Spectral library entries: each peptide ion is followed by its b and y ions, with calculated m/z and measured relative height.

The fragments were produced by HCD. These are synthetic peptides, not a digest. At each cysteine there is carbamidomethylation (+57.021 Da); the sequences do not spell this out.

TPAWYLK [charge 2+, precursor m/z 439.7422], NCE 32
mz[777.429]=26 (y6)
mz[680.377]=81 (y5)
mz[619.287]=2 (b5)
mz[609.340]=46 (y4)
mz[456.224]=4 (b4)
mz[423.260]=28 (y3)
mz[389.218]=100 (y6²⁺)
mz[270.145]=9 (b3)
mz[260.197]=32 (y2)
mz[199.108]=16 (b2)
mz[147.113]=38 (y1)

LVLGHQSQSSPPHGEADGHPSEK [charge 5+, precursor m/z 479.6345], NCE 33
mz[1260.560]=4 (y12)
mz[1163.508]=5 (y11)
mz[1026.449]=16 (y10)
mz[873.888]=5 (y17²⁺)
mz[766.342]=12 (y15²⁺)
mz[728.002]=8 (y21³⁺)
mz[722.826]=8 (y14²⁺)
mz[690.307]=7 (y20³⁺)
mz[679.310]=62 (y13²⁺)
mz[654.321]=10 (y6)
mz[630.784]=29 (y12²⁺)
mz[582.257]=32 (y11²⁺)
mz[513.728]=14 (y10²⁺)
mz[460.240]=100 (y4)
mz[453.209]=30 (y13³⁺)
mz[420.858]=10 (y12³⁺)
mz[363.187]=10 (y3)
mz[327.664]=24 (y6²⁺)
mz[299.153]=5 (y5²⁺)
mz[276.155]=9 (y2)
mz[230.624]=15 (y4²⁺)
mz[213.160]=35 (b2)
mz[147.113]=27 (y1)

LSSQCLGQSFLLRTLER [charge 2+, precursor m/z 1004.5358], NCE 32
mz[1833.953]=26 (b16)
mz[1704.910]=5 (b15)
mz[1490.778]=8 (b13)
mz[947.994]=12 (y16²⁺)
mz[904.478]=21 (y15²⁺)
mz[874.409]=6 (b8)
mz[860.962]=7 (y14²⁺)
mz[796.932]=10 (y13²⁺)
mz[716.917]=12 (y12²⁺)
mz[689.329]=10 (b6)
mz[660.375]=8 (y11²⁺)
mz[631.864]=6 (y10²⁺)
mz[576.245]=12 (b5)
mz[567.835]=5 (y9²⁺)
mz[518.293]=26 (y4)
mz[417.246]=5 (y3)
mz[416.214]=5 (b4)
mz[304.162]=6 (y2)
mz[201.123]=12 (b2)
mz[175.119]=100 (y1)

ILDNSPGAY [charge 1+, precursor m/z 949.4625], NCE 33
mz[768.389]=2 (b8)
mz[697.352]=1 (b7)
mz[640.330]=1 (b6)
mz[543.277]=9 (b5)
mz[494.225]=11 (y5)
mz[456.245]=3 (b4)
mz[407.193]=100 (y4)
mz[342.202]=7 (b3)
mz[310.140]=7 (y3)
mz[253.118]=10 (y2)
mz[227.175]=7 (b2)
mz[182.081]=7 (y1)

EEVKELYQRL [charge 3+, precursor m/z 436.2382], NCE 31
mz[949.547]=4 (y7)
mz[821.452]=37 (y6)
mz[692.409]=27 (y5)
mz[615.298]=2 (b5)
mz[579.325]=93 (y4)
mz[524.811]=4 (y8²⁺)
mz[475.277]=19 (y7²⁺)
mz[416.262]=100 (y3)
mz[290.166]=5 (y4²⁺)
mz[288.203]=15 (y2)
mz[259.092]=3 (b2)
mz[132.102]=2 (y1)

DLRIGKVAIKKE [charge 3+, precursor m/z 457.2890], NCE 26
mz[966.609]=7 (b9)
mz[782.488]=9 (b7)
mz[687.440]=34 (y6)
mz[683.420]=97 (b6)
mz[611.903]=46 (b11²⁺)
mz[588.372]=100 (y5)
mz[555.325]=25 (b5)
mz[547.856]=34 (b10²⁺)
mz[517.334]=43 (y4)
mz[498.303]=9 (b4)
mz[483.808]=5 (b9²⁺)
mz[427.266]=23 (b8²⁺)
mz[408.271]=58 (y7²⁺)
mz[404.250]=28 (y3)
mz[391.748]=86 (b7²⁺)
mz[385.219]=12 (b3)
mz[344.224]=77 (y6²⁺)
mz[342.214]=23 (b6²⁺)
mz[294.689]=33 (y5²⁺)
mz[276.155]=22 (y2)
mz[229.118]=24 (b2)
mz[148.060]=50 (y1)

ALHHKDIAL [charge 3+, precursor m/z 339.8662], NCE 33
mz[815.452]=1 (b7)
mz[702.368]=36 (b6)
mz[696.404]=4 (y6)
mz[587.341]=7 (b5)
mz[559.345]=2 (y5)
mz[459.246]=23 (b4)
mz[443.748]=2 (b8²⁺)
mz[431.250]=23 (y4)
mz[417.235]=3 (y7²⁺)
mz[408.230]=7 (b7²⁺)
mz[351.688]=64 (b6²⁺)
mz[322.187]=65 (b3)
mz[280.176]=1 (y5²⁺)
mz[203.139]=15 (y2)
mz[185.128]=18 (b2)
mz[132.102]=100 (y1)

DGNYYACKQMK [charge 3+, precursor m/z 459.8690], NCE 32
mz[1091.501]=1 (y8)
mz[928.438]=10 (y7)
mz[765.375]=24 (y6)
mz[694.337]=12 (y5)
mz[631.786]=3 (y10²⁺)
mz[603.276]=3 (y9²⁺)
mz[546.254]=12 (y8²⁺)
mz[534.307]=10 (y4)
mz[464.723]=24 (y7²⁺)
mz[450.162]=1 (b4)
mz[406.212]=6 (y3)
mz[383.191]=31 (y6²⁺)
mz[347.672]=13 (y5²⁺)
mz[287.099]=4 (b3)
mz[278.153]=6 (y2)
mz[267.657]=2 (y4²⁺)
mz[173.056]=9 (b2)
mz[147.113]=15 (y1)
mz[136.075]=100 (immonium Y)

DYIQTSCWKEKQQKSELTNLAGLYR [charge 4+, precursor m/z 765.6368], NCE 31
mz[1236.658]=12 (y11)
mz[1127.544]=11 (b18²⁺)
mz[927.817]=44 (y23³⁺)
mz[907.500]=23 (y8)
mz[890.122]=52 (y22³⁺)
mz[847.436]=46 (y21³⁺)
mz[813.753]=19 (y20³⁺)
mz[806.452]=20 (y7)
mz[692.409]=23 (y6)
mz[579.325]=100 (y5)
mz[508.288]=73 (y4)
mz[392.182]=16 (b3)
mz[279.098]=70 (b2)
mz[175.119]=11 (y1)

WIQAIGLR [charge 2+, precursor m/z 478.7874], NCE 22
mz[782.456]=1 (b7)
mz[770.488]=11 (y7)
mz[669.372]=1 (b6)
mz[657.404]=100 (y6)
mz[612.350]=3 (b5)
mz[529.346]=28 (y5)
mz[499.266]=6 (b4)
mz[458.309]=10 (y4)
mz[428.229]=11 (b3)
mz[385.748]=2 (y7²⁺)
mz[345.224]=15 (y3)
mz[329.206]=6 (y6²⁺)
mz[300.171]=36 (b2)
mz[288.203]=1 (y2)
mz[229.658]=1 (y4²⁺)
mz[175.119]=2 (y1)

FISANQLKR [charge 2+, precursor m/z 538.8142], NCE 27
mz[929.553]=2 (y8)
mz[816.469]=100 (y7)
mz[774.414]=1 (b7)
mz[729.437]=9 (y6)
mz[661.330]=1 (b6)
mz[658.399]=10 (y5)
mz[544.357]=3 (y4)
mz[533.272]=1 (b5)
mz[465.280]=16 (y8²⁺)
mz[419.229]=1 (b4)
mz[416.298]=3 (y3)
mz[408.738]=48 (y7²⁺)
mz[365.222]=2 (y6²⁺)
mz[348.192]=5 (b3)
mz[329.703]=1 (y5²⁺)
mz[303.214]=3 (y2)
mz[261.160]=22 (b2)
mz[175.119]=7 (y1)

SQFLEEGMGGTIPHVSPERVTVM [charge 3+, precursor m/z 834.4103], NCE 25
mz[1251.651]=21 (y11)
mz[1143.567]=23 (y21²⁺)
mz[1070.032]=40 (y20²⁺)
mz[1013.490]=43 (y19²⁺)
mz[948.969]=50 (y18²⁺)
mz[918.471]=19 (y8)
mz[884.448]=49 (y17²⁺)
mz[855.937]=10 (y16²⁺)
mz[790.417]=49 (y15²⁺)
mz[761.906]=9 (y14²⁺)
mz[734.336]=15 (b6)
mz[626.329]=28 (y11²⁺)
mz[605.293]=10 (b5)
mz[476.250]=21 (b4)
mz[363.166]=73 (b3)
mz[216.098]=100 (b2)

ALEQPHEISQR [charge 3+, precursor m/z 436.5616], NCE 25
mz[994.506]=1 (y8)
mz[866.448]=29 (y7)
mz[769.395]=4 (y6)
mz[632.336]=9 (y5)
mz[618.820]=29 (y10²⁺)
mz[567.283]=1 (b10²⁺)
mz[562.278]=100 (y9²⁺)
mz[503.294]=7 (y4)
mz[497.757]=7 (y8²⁺)
mz[442.230]=1 (b4)
mz[433.728]=79 (y7²⁺)
mz[390.210]=7 (y3)
mz[385.201]=12 (y6²⁺)
mz[314.171]=1 (b3)
mz[303.178]=1 (y2)
mz[185.128]=24 (b2)
mz[175.119]=2 (y1)